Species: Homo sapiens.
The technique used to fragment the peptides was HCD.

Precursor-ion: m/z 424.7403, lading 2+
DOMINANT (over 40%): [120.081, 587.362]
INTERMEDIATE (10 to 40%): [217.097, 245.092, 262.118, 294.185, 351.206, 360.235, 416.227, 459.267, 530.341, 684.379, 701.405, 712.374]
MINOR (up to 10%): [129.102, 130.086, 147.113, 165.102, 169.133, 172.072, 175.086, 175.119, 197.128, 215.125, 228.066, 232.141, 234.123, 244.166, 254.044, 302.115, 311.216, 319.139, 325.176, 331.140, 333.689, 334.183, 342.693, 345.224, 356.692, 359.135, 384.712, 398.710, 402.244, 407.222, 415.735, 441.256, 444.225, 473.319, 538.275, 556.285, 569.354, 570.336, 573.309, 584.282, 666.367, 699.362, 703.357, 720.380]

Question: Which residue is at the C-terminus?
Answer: Lysine (K).

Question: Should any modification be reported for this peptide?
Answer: Modifications to report: none.

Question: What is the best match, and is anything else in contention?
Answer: FNGGLGRK (prob. 0.99)

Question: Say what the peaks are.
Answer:
120.081  imm. F
587.362  y6
701.405  y7
684.379  y7-NH3
416.227  precursor-NH3(2+)
351.206  y7(2+)
262.118  b2
360.235  y3
530.341  y5
245.092  b2-NH3
294.185  y6(2+)
342.693  y7-NH3(2+)
473.319  y4
129.102  y1-H2O
234.123  a2
570.336  y6-NH3
319.139  b3
415.735  precursor-H2O(2+)
359.135  b4-NH3
172.072  internal-NG
147.113  y1
130.086  y1-NH3
302.115  b3-NH3

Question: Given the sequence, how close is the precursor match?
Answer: Compared with the calculated m/z (424.7405), the error amounts to -0.5 ppm.

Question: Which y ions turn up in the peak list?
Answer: y1, y3, y4, y5, y6 and y7.

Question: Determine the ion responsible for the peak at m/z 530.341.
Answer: Assignment for m/z 530.341: y5, i.e. the last 5 residues (GLGRK), charge 1+.